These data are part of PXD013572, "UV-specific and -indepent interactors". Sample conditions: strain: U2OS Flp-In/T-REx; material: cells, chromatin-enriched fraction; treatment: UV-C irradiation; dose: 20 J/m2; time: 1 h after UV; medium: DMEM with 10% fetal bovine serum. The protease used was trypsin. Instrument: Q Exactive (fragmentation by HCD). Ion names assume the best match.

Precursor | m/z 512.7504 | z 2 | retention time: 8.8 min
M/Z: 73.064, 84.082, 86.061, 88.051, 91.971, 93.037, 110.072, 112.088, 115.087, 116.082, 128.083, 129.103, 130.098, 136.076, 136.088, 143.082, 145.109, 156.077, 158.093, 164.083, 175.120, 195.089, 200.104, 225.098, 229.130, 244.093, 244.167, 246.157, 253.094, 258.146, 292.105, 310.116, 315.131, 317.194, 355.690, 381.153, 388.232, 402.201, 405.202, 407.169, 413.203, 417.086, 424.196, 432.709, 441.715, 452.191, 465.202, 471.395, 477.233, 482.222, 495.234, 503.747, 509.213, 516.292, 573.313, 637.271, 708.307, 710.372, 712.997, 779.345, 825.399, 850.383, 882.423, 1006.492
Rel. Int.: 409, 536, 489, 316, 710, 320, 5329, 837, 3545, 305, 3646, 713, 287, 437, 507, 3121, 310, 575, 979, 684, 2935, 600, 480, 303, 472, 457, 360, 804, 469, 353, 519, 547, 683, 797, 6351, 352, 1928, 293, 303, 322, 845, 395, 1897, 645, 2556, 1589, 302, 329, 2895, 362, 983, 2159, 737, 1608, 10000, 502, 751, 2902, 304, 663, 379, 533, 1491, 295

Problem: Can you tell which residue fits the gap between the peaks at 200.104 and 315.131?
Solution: A residue mass of 115.027, that of aspartate (D), matches the observed gap of 115.027.

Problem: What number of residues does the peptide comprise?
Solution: 11 residues in total.

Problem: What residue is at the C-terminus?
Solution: Arginine, i.e. R.

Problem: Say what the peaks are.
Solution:
| m/z | ion |
|---|---|
| 175.120 | y1 |
| 246.157 | y2 |
| 317.194 | y3 |
| 388.232 | y4 |
| 516.292 | y5 |
| 573.313 | y6 |
| 710.372 | y7 |
| 355.690 | y7^2+ |
| 825.399 | y8 |
| 413.203 | y8^2+ |
| 882.423 | y9 |
| 441.715 | y9^2+ |
| 477.233 | y10^2+ |
| 143.082 | b2 |
| 200.104 | b3 |
| 315.131 | b4 |
| 452.191 | b5 |
| 509.213 | b6 |
| 637.271 | b7 |
| 708.307 | b8 |
| 779.345 | b9 |
| 850.383 | b10 |
| 158.093 | y1-NH3 |
| 229.130 | y2-NH3 |
| 432.709 | y9-H2O^2+ |
| 115.087 | a2 |
| 424.196 | a5 |
| 503.747 | prec-H2O^2+ |
| 195.089 | int(HG) |
| 225.098 | int(DH-CO) |
| 244.093 | int(AGD) |
| 253.094 | int(DH) |
| 310.116 | int(GDH) |
| 381.153 | int(AGDH) |
| 110.072 | Imm-H |
| 112.088 | Imm-R-NH3 |

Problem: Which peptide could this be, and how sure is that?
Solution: AAGDHGQAAAR, 99%

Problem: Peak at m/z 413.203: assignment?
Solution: The peak at m/z 413.203 belongs to y8^2+, i.e. the last 8 residues (DHGQAAAR), charge 2+.

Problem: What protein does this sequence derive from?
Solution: Testis-specific Y-encoded-like protein 5 (TSPYL5, Q86VY4), residues 93 to 103.

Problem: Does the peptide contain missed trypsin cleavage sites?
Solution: Zero missed sites.